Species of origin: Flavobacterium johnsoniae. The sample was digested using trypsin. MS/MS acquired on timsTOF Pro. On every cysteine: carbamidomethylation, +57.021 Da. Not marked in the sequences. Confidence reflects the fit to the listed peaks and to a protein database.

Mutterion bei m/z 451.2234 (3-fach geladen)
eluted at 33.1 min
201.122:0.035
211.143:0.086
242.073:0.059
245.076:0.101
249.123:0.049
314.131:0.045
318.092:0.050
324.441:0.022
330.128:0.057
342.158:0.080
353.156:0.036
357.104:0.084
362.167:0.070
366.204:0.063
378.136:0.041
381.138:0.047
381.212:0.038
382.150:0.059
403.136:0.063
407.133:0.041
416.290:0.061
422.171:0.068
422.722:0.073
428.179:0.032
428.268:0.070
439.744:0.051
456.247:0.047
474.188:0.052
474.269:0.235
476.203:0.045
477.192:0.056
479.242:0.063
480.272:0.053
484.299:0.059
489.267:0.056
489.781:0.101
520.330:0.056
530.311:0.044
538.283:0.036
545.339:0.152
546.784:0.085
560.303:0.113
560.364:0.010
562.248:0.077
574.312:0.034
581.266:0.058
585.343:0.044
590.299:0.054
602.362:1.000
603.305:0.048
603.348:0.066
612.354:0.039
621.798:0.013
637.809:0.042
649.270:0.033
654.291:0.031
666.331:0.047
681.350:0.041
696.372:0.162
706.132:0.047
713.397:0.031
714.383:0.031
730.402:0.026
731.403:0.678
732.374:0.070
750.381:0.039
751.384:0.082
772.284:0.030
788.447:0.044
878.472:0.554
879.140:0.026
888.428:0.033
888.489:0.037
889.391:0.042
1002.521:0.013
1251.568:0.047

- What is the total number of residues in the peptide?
  It contains 12 residues.

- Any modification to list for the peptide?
  No.

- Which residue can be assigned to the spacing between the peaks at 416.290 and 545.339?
  Gap of 129.049 observed, consistent with residue mass 129.043 for glutamate (E).

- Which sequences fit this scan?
  GSDDVFEGEIRK [confident]

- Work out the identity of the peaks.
  242.073 = b3-H2O; 318.092 = SDD internal; 330.128 = DDV internal; 357.104 = b4-H2O; 362.167 = DVF internal; 366.204 = y6^2+; 416.290 = y3; 439.744 = y7^2+; 474.188 = b5; 480.272 = y8-H2O^2+; 489.267 = y8^2+; 538.283 = y9-NH3^2+; 545.339 = y4; 546.784 = y9^2+; 585.343 = y5-NH3; 602.362 = y5; 713.397 = y6-H2O; 714.383 = y6-NH3; 731.403 = y6; 878.472 = y7

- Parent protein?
  GTPase Der (der, A5FIR0), residues 64 to 75.

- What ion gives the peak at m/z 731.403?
  m/z 731.403 corresponds to y6, i.e. the last 6 residues (EGEIRK), charge 1+.

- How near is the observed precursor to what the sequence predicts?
  m/z (calc) = 451.2211; error = +5.0 ppm.

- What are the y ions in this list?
  y3, y4, y5, y6, y7, y8 and y9.